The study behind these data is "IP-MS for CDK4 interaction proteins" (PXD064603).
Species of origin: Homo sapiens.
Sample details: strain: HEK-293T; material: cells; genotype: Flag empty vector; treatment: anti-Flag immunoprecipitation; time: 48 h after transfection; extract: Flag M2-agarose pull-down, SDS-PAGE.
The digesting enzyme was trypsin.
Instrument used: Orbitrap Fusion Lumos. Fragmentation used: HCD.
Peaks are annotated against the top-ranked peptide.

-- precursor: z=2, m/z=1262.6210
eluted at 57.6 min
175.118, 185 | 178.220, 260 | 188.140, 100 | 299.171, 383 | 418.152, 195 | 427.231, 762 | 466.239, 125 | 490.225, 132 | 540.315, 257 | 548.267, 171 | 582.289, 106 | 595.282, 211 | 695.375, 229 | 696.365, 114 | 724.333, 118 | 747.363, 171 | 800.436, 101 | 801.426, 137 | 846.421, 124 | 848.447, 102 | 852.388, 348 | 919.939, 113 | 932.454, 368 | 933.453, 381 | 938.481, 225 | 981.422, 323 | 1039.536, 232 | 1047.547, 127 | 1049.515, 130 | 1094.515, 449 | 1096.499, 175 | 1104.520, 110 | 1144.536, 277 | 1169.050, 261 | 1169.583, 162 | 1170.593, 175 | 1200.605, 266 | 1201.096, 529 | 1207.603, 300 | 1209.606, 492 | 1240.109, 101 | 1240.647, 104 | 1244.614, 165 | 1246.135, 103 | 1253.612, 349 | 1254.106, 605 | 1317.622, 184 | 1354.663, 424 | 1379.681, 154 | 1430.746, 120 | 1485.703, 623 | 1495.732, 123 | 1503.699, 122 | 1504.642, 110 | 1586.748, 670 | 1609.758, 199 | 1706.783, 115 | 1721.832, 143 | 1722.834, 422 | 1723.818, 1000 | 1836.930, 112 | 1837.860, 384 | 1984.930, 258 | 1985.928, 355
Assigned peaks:
  175.118 y1
  466.239 y3
  595.282 y4
  724.333 y5
  852.388 y6
  981.422 y7
  1094.515 y8
  1207.603 y9
  1354.663 y10
  1485.703 y11
  1586.748 y12
  1723.818 y13
  1837.860 y14
  1984.930 y15
  1049.515 y16^2
  299.171 b2
  427.231 b3
  540.315 b4
  801.426 b6
  938.481 b7
  1039.536 b8
  1170.593 b9
  1317.622 b10
  1430.746 b11
  1706.783 y13-17
  1104.520 y17-18^2
  1169.050 y18-17^2
  1253.612 prec-18^2
  1254.106 prec-17^2
  1985.928 y15 13C
Proposed sequence: [Carbamidomethyl]-LQQLFNHTMFILEQEEYQR (60%); or none of these (40%)
Observed mass: 2523.227 Da